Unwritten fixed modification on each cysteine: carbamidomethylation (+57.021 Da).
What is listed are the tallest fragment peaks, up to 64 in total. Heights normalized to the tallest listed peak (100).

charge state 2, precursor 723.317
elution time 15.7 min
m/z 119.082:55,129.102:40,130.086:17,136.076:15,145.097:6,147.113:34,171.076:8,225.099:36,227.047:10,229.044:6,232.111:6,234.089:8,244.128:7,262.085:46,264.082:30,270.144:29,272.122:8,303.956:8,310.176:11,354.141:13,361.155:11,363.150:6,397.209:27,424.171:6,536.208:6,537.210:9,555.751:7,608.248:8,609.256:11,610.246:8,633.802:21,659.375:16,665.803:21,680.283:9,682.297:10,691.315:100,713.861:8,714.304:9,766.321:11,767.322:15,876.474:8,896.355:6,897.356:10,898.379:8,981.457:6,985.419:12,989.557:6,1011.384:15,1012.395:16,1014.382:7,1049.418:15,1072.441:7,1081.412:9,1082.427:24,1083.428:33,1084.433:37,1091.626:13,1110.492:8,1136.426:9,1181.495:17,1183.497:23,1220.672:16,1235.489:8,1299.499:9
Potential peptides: {"DGVEM(+15.99)TREDSYK": "90%"}
Intensity explained: 33%
Bond coverage: 5 of 11
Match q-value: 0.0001
Protein: Myosin-binding protein C, fast-type (Mybpc2, Q5XKE0)
Measured neutral mass: 1444.619 Da
Order not fixed by the main ion series: G2-V3, E4-D9
Assignments: 147.11 (y1), 310.18 (y2), 397.21 (y3), 665.80 (y11++), 272.12 (b3), 1049.42 (b9), 1299.50 (b11), 129.10 (y1-H2O), 130.09 (y1-NH3), 633.80 (y11-CH4SO++), 985.42 (b9-CH4SO), 244.13 (a3), 691.32 (precursor-CH4SO++), 714.30 (precursor-H2O++), 136.08 (imm(Y))

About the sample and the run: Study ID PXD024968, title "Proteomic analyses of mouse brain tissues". The sample material stems from Mus musculus. The peptides result from digestion with trypsin. Fragment spectra were generated by HCD and measured on Q Exactive HF.